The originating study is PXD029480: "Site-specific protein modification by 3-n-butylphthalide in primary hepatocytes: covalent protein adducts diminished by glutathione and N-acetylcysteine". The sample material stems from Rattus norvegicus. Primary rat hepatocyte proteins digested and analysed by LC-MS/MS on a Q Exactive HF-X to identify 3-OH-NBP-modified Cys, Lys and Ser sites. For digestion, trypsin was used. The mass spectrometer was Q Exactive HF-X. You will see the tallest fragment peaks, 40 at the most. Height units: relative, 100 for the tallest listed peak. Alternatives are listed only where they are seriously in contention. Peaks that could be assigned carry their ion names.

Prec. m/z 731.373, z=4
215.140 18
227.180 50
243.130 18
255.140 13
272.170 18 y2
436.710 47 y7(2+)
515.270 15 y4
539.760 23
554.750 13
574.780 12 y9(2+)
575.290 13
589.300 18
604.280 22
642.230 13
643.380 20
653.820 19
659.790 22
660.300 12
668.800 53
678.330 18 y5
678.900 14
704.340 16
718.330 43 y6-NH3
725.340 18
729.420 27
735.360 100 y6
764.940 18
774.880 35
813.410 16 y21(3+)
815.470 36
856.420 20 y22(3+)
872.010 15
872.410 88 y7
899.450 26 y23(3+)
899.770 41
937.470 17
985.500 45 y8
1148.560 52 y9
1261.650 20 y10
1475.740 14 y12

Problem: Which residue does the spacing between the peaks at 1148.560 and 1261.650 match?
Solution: The gap equals 113.090 and corresponds to leucine or isoleucine (L/I), which has a residue mass of 113.084.

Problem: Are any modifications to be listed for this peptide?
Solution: No, none.

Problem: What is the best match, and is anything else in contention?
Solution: ILEEGMAARPEHIDVIYLHGYGWPR, confident

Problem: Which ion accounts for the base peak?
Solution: It is y6 at m/z 735.360: the last 6 residues (GYGWPR), charge 1+.

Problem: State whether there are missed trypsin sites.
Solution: No.

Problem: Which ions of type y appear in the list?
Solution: y2, y4, y5, y6, y7, y8, y9, y10, y12, y21, y22 and y23.